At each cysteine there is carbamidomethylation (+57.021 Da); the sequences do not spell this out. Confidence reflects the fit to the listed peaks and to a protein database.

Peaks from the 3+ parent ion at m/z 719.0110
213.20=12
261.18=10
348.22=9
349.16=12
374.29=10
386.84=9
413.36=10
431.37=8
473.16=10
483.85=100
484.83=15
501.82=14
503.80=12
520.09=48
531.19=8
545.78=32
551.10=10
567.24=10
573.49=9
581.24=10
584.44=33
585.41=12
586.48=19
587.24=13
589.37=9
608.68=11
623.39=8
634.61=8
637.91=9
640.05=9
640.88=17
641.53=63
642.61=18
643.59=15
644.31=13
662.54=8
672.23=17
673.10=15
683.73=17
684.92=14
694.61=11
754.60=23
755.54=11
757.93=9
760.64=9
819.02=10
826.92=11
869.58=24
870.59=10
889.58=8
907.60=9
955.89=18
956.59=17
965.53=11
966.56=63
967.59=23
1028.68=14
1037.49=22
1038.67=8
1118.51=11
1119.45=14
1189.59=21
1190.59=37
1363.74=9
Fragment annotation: 261.18 -> y2, 374.29 -> y3, 483.85 -> y9^2, 584.44 -> y5, 585.41 -> y5 isotope, 586.48 -> b11-18^2, 623.39 -> y6-18, 634.61 -> b12-18^2, 637.91 -> y18^3, 641.53 -> y6, 642.61 -> y6 isotope, 694.61 -> y14^2, 754.60 -> y7, 755.54 -> y7 isotope, 757.93 -> b14^2, 869.58 -> y8, 870.59 -> y8 isotope, 955.89 -> y18^2, 966.56 -> y9, 967.59 -> y9 isotope, 1037.49 -> y10, 1038.67 -> y10 isotope, 1118.51 -> b10, 1189.59 -> b11
Ranked matches:
1. DEDCFTGHGVAPDIGPIINK (prob. 99%)
PTMs: only the fixed ones
Formula: C93H143N25O32S
Theoretical neutral mass: 2154.0052 Da
Explained intensity: 50%
Backbone bonds with an ion: 10 of 19
Source protein: Sperm acrosome associated 4 (SPACA4, D5K890)
Neutral mass: 2154.011 Da
Specificity: one end was not made by the enzyme

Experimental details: The sample under study is from Sus scrofa domesticus. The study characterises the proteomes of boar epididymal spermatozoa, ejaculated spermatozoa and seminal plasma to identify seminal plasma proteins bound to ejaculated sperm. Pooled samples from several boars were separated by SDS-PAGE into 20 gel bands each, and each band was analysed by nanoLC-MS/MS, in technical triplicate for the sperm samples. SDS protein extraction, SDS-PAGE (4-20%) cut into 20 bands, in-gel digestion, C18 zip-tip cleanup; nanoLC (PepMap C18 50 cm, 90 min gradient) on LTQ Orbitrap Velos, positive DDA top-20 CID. Sample details: strain: Pietrain; material: ejaculated spermatozoa; health: mature fertile; fraction: gel band 19; extract: SDS extraction, SDS-PAGE in-gel tryptic digest. The digestion used trypsin. Tandem mass spectra were obtained on LTQ Orbitrap Velos by means of CID fragmentation. The fragment scans are low resolution (about ±0.5 m/z).